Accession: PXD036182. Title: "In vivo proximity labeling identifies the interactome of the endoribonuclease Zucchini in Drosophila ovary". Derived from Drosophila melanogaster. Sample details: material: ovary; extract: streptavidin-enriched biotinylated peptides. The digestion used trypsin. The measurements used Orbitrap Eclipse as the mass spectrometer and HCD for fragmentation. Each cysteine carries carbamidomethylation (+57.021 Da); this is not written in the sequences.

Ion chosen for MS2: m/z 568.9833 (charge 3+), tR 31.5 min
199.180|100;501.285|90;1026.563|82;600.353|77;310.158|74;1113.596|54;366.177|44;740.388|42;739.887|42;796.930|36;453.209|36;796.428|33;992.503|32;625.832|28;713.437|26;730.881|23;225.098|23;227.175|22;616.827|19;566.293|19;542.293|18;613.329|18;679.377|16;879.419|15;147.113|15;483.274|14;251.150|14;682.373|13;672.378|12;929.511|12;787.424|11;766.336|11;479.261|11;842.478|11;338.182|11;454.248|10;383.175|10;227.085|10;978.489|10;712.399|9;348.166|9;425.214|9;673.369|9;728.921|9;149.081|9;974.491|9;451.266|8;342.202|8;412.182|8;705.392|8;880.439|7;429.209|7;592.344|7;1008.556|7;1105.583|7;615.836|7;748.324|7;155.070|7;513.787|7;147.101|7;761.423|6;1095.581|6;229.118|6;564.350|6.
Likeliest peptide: IIDINYYPLPEARK (almost certain)
Calculated mass: 1703.9247 Da; Matched intensity: 41%; Organism: Drosophila melanogaster
Interpreted peaks:
- 147.113: y1
- 199.180: a2
- 227.175: b2
- 342.202: b3
- 600.353: y5
- 616.827: y10-H2O²⁺
- 625.832: y10²⁺
- 673.369: y11-H2O²⁺
- 682.373: y11²⁺
- 713.437: y6
- 730.881: y12-H2O²⁺
- 739.887: y12²⁺
- 740.388: y12²⁺ M+1
- 787.424: y13-H2O²⁺
- 796.428: y13²⁺
- 796.930: y13²⁺ M+1
- 974.491: b8-H2O
- 992.503: b8
- 1105.583: b9